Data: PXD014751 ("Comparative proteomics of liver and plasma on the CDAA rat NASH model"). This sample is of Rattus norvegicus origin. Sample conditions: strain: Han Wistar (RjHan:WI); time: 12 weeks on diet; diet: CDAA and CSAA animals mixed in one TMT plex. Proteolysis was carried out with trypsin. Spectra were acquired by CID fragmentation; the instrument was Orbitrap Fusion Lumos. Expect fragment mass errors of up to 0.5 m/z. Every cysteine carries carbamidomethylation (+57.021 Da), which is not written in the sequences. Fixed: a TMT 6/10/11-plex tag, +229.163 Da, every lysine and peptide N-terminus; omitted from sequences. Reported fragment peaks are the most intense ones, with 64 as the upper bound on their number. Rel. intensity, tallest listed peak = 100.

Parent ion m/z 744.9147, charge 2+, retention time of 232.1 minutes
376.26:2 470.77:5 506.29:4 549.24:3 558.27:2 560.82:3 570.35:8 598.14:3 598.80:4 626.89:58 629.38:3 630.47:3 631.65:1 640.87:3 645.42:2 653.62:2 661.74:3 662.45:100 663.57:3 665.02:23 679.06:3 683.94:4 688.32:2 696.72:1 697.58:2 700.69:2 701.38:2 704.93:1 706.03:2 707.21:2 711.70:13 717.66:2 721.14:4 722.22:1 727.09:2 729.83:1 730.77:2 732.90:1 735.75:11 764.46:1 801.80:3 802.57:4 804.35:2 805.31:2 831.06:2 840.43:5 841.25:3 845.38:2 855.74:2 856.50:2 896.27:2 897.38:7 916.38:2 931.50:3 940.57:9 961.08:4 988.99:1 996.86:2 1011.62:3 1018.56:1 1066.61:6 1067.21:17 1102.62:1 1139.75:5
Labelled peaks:
549.24	y5
931.50	y9
558.27	b3
940.57	b7
1011.62	b8
1139.75	b9
701.38	y7-H2O
735.75	precursor-H2O^2+
First choice: QLSPDAVAQLAF - 0.90
Calculated monoisotopic mass: 1487.8187 Da
Error: -2.6 ppm
Species: Rattus norvegicus
Termini: one end was not made by the enzyme